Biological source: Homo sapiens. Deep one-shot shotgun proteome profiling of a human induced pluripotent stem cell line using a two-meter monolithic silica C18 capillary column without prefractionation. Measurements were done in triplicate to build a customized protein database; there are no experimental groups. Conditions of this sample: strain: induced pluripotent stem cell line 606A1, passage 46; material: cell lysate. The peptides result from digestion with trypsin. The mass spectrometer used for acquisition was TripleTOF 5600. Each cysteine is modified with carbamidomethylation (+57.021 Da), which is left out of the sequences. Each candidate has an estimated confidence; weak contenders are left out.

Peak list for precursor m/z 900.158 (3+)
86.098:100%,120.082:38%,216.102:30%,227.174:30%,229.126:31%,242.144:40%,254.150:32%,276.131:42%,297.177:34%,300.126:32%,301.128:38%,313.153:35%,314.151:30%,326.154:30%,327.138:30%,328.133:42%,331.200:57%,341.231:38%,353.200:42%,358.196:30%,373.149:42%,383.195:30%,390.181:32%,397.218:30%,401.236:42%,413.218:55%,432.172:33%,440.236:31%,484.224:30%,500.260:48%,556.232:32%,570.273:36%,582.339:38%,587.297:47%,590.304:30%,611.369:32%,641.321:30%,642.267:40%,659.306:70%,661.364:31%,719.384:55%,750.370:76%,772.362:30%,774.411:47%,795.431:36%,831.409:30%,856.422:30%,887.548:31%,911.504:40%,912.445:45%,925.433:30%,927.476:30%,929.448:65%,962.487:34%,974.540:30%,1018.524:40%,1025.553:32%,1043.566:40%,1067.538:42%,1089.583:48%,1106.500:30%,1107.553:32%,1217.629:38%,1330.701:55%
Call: SDQTNILSALLVLLQDSLLATASSPK
How sure: good
Modifications: none
Chemical formula: C118H204N30O41
Calculated mass: 2697.4800 Da
Intensity explained: 23%
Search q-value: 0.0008
Protein's organism: Homo sapiens
Observed mass: 2697.452 Da
Order not shown by the fragments: S1-T4, N5-I6, L7-L13, S17-L19, T21-S23, S24-K26
Fragment annotation:
86.098:100% "imm(L/I)",120.082:38% "n/a",216.102:30% "n/a",227.174:30% "n/a",229.126:31% "n/a",242.144:40% "n/a",254.150:32% "n/a",276.131:42% "n/a",297.177:34% "n/a",300.126:32% "n/a",301.128:38% "n/a",313.153:35% "n/a",314.151:30% "n/a",326.154:30% "n/a",327.138:30% "n/a",328.133:42% "n/a",331.200:57% "y3",341.231:38% "n/a",353.200:42% "n/a",358.196:30% "n/a",373.149:42% "n/a",383.195:30% "n/a",390.181:32% "n/a",397.218:30% "n/a",401.236:42% "n/a",413.218:55% "n/a",432.172:33% "b4",440.236:31% "n/a",484.224:30% "n/a",500.260:48% "n/a",556.232:32% "n/a",570.273:36% "n/a",582.339:38% "n/a",587.297:47% "n/a",590.304:30% "y6",611.369:32% "n/a",641.321:30% "n/a",642.267:40% "b6-NH3",659.306:70% "b6",661.364:31% "y7",719.384:55% "n/a",750.370:76% "n/a",772.362:30% "n/a",774.411:47% "n/a",795.431:36% "n/a",831.409:30% "n/a",856.422:30% "n/a",887.548:31% "n/a",911.504:40% "n/a",912.445:45% "b9-H2O",925.433:30% "n/a",927.476:30% "n/a",929.448:65% "n/a",962.487:34% "n/a",974.540:30% "y10",1018.524:40% "n/a",1025.553:32% "n/a",1043.566:40% "n/a",1067.538:42% "n/a",1089.583:48% "y11",1106.500:30% "n/a",1107.553:32% "n/a",1217.629:38% "y12",1330.701:55% "y13"